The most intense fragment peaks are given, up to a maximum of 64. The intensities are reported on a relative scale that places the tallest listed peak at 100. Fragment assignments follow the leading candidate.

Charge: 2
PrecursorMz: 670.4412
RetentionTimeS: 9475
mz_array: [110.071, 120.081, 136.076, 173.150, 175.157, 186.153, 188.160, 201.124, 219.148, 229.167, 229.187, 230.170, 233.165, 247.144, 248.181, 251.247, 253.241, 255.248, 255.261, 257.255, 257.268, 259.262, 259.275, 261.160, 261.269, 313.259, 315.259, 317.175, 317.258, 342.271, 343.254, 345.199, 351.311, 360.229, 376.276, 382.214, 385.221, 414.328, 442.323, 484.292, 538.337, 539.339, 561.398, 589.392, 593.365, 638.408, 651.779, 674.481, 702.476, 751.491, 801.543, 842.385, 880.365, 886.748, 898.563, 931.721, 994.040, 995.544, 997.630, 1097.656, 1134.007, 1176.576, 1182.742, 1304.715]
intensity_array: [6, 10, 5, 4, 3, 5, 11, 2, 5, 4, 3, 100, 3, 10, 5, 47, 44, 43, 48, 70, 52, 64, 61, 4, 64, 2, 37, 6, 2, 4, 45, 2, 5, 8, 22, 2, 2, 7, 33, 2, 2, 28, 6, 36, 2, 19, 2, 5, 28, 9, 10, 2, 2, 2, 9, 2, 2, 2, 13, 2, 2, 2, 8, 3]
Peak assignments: 376.276: y1; 539.339: y2; 638.408: y3; 751.491: y4; 898.563: y5; 997.630: y6; 343.254: b1; 442.323: b2; 589.392: b3; 702.476: b4; 801.543: b5; 315.259: a1; 414.328: a2; 561.398: a3; 674.481: a4; 360.229: VFL internal; 120.081: immonium F; 136.076: immonium Y; 230.170: tag ion
Plausible peptides:
1) (+229.16)-IVFLVYK(+229.16) (0.99)
Formula: C62[13C]8H112N10[15N]2O13; Explained intensity: 41%; Cleavages seen: 6 of 6; Protein: Uncharacterized protein (MGAL_10B041942, A0A8B6ED70); Location: 546-552; Taxon: Mytilus galloprovincialis; Neutral mass: 1338.868 Da

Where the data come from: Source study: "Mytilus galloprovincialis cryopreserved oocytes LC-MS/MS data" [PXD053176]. Species sampled: Mytilus galloprovincialis. The sample: material: oocytes; multiplexed conditions: seawater control, DMSO 1.5 M, ethylene glycol 1.5 M, each cryoprotectant with flash freezing or monitored slow freezing; fraction: 8. Enzyme: trypsin. Mass spectrometer: LTQ Orbitrap Elite.